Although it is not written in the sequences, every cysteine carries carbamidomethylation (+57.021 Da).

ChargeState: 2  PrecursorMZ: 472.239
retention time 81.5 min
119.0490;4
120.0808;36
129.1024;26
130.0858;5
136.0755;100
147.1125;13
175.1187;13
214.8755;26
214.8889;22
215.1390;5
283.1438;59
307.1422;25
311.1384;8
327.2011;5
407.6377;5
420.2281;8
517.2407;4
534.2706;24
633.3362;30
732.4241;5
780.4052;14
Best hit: YFVNLCK (prob. 99%)
Mods: only the fixed ones
Cleavages seen: 6 of 6
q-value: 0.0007
Peak identities:
imm(Y): 136.0755
a2: 283.1438
imm(F): 120.0808
y5: 633.3362
y1-H2O: 129.1024
y2: 307.1422
y4: 534.2706
y6: 780.4052
y1: 147.1125
b2: 311.1384
y3: 420.2281
y1-NH3: 130.0858
int. VNL: 327.2011
y4-NH3: 517.2407

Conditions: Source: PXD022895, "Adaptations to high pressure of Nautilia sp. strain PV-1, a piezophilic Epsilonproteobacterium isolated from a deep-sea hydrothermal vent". Source organism: Nautilia sp. PV-1. Cells lysed in Laemmli buffer with sonication and urea, SDS-PAGE gel bands trypsin-digested, peptides desalted on a precolumn and separated on a 75 µm nano column; label-free spectral counting on Q Exactive HF with nanoelectrospray. The sample: strain: PV-1; material: cells; genome: NZ_CP026530. The sample was digested using trypsin. Acquisition instrument: Q Exactive HF.